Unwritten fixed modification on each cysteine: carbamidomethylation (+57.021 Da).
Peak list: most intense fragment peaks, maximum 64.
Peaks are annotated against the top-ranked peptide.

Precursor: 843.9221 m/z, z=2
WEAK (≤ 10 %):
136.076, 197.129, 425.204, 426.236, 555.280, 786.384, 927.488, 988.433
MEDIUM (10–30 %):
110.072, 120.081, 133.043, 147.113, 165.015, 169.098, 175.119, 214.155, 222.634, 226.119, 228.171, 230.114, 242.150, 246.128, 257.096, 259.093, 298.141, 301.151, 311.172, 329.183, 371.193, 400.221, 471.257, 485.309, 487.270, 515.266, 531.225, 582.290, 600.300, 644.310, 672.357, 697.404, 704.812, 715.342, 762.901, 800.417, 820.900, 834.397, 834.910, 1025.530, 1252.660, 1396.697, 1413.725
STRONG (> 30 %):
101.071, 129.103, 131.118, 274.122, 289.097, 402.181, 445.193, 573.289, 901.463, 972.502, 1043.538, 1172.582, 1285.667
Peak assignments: 445.193 -> y4, 573.289 -> y5 +K, 672.357 -> y6 +V, 800.417 -> y7 +Q, 901.463 -> y8 +T, 972.502 -> y9 +A, 1043.538 -> y10 +A, 1172.582 -> y11 +E, 1285.667 -> y12 +L, 1413.725 -> y13 +Q, 274.122 -> b2 +LC, 402.181 -> b3 +Q, 515.266 -> b4 +L, 644.310 -> b5 +E, 715.342 -> b6 +A, 786.384 -> b7 +A, 259.093 -> y2-H2O, 555.280 -> y5-H2O, 1025.530 -> y10-H2O, 1396.697 -> y13-NH3, 246.128 -> a2, 487.270 -> a4, 169.098 -> int PA, 214.155 -> int QL-CO, 228.171 -> int VK, 230.114 -> int TQ, 242.150 -> int QL, 289.097 -> int CQ, 298.141 -> int PAE, 301.151 -> int ATQ, 311.172 -> int TQV-H2O, 329.183 -> int TQV, 371.193 -> int QLE, 400.221 -> int ATQV, 426.236 -> int KPAE, 531.225 -> int CQLE, 101.071 -> immonium Q, 133.043 -> immonium C(cam)
Leading candidate: LCQLEAATQVKPAEE (prob. 99%)
Modifications: only the fixed ones
Monoisotopic mass: 1685.8294 Da
Precursor error: +0.1 ppm
Bond coverage: 10 of 14
Source protein: Dynactin subunit 3 (DCTN3, O75935)
Protein's organism: Homo sapiens

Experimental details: Organism of origin: Homo sapiens. Fragmented using HCD.